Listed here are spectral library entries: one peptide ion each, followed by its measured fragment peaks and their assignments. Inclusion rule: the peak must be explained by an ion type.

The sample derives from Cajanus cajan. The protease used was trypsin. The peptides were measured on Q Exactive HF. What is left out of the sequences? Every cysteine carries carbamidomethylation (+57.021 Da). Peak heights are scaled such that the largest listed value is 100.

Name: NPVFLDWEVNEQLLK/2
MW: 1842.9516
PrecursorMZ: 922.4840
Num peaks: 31
147.113 16 y1
159.091 31 imm. W
169.133 17 internal-PV-CO
195.076 21 b2-NH3
197.129 21 internal-PV
212.103 38 b2
244.093 13 internal-NE
260.197 5 y2
293.161 27 b3-H2O
294.145 83 b3-NH3
311.171 100 b3
344.197 17 internal-PVF
372.150 5 internal-NEQ
373.281 5 y3
376.187 8 internal-FLD
431.156 6 internal-DWE
441.213 21 b4-NH3
458.240 22 b4
501.340 17 y4
530.224 8 internal-DWEV
554.297 7 b5-NH3
572.308 7 internal-PVFLD
630.382 4 y5
744.429 24 y6
843.490 26 y7
972.534 29 y8
1158.613 37 y9
1273.643 56 y10
1386.729 34 y11
1533.794 49 y12
1632.849 5 y13
Match probability: 0.99

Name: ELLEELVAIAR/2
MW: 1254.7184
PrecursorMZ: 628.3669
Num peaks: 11
175.119 34 y1
215.139 93 a2
243.134 67 b2
259.093 13 internal-EE
372.176 11 internal-LEE
430.277 42 y4
529.345 43 y5
642.428 55 y6
771.471 71 y7
900.513 100 y8
1013.599 52 y9
Match probability: 0.99

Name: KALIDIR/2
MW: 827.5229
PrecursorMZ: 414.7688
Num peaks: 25
157.134 3 internal-AL-CO
158.092 4 y1-NH3
175.119 22 y1
182.129 3 b2-H2O
183.113 6 b2-NH3
185.128 4 internal-AL
200.139 3 b2
201.124 4 internal-ID-CO
229.118 4 internal-ID
270.192 1 y2-H2O
271.176 7 y2-NH3
285.229 1 a3
288.203 100 y2
295.213 3 b3-H2O
296.197 2 b3-NH3
313.223 2 b3
342.201 3 internal-LID
386.203 2 y3-NH3
403.230 6 y3
499.286 2 y4-NH3
516.314 12 y4
524.306 2 b5-NH3
541.334 3 b5
629.398 25 y5
700.435 41 y6
Match probability: 0.99

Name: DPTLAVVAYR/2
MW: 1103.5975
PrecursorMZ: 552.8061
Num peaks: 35
136.076 18 imm. Y
143.118 7 internal-AV-CO
157.134 11 internal-LA-CO
158.092 9 y1-NH3
171.113 9 internal-AV
175.119 33 y1
181.097 10 internal-PT-H2O
185.092 22 a2
185.129 5 internal-LA
187.144 13 internal-TL-CO
195.077 8 b2-H2O
197.128 6 internal-TL-H2O
199.108 8 internal-PT
207.113 2 internal-AY-CO
213.087 13 b2
215.139 3 internal-TL
235.108 2 internal-AY
268.166 3 internal-TLA-H2O
270.181 6 internal-AVV
284.196 2 internal-LAV
286.176 3 internal-TLA
296.124 41 b3-H2O
314.135 30 b3
321.155 13 y2-NH3
338.181 6 y2
341.218 3 internal-AVVA
392.194 8 y3-NH3
409.218 9 y3
427.218 3 b4
498.256 6 b5
508.288 34 y4
607.356 47 y5
678.394 100 y6
791.478 54 y7
892.527 34 y8
Match probability: 0.99